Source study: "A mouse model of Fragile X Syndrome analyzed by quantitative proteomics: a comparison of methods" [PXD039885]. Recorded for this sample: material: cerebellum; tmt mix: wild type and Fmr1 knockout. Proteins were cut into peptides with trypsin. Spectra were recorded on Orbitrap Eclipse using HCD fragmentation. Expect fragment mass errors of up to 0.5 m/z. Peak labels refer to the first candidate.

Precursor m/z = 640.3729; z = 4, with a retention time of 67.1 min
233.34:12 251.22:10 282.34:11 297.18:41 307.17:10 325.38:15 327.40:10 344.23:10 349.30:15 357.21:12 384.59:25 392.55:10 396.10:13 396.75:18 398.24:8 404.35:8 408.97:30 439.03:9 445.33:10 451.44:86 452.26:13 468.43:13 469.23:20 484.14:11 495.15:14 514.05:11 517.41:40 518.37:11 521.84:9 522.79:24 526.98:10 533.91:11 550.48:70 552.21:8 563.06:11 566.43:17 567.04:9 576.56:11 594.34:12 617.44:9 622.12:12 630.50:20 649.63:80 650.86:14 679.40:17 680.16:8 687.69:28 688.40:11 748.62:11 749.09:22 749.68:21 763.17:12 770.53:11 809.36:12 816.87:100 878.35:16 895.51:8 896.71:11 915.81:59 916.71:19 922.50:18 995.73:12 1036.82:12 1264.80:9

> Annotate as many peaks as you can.
| m/z | ion |
|---|---|
| 451.44 | y1 +K[TMTpro] |
| 550.48 | y2 +V |
| 649.63 | y3 +V |
| 325.38 | y3++ |
| 748.62 | y4 +V |
| 439.03 | y5++ +Q |
| 404.35 | b1 +[TMTpro]-V |
| 517.41 | b2 +I |
| 630.50 | b3 +L |
| 687.69 | b4 +G |
| 816.87 | b5 +E |
| 408.97 | b5++ |
| 915.81 | b6 +V |
| 1264.80 | b9 +FSD |
| 749.09 | y11++ or b11-H2O++ |
| 452.26 | y1 iso1 |
| 518.37 | b2 iso1 |
| 916.71 | b6 iso1 |

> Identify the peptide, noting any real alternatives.
  [TMTpro]-VILGEVFSDYSPAQVVVK[TMTpro] [0.99]

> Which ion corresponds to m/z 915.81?
The ion at m/z 915.81 is b6, corresponding to the first 6 residues (VILGEV), charge 1+.

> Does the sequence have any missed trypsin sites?
The peptide contains none.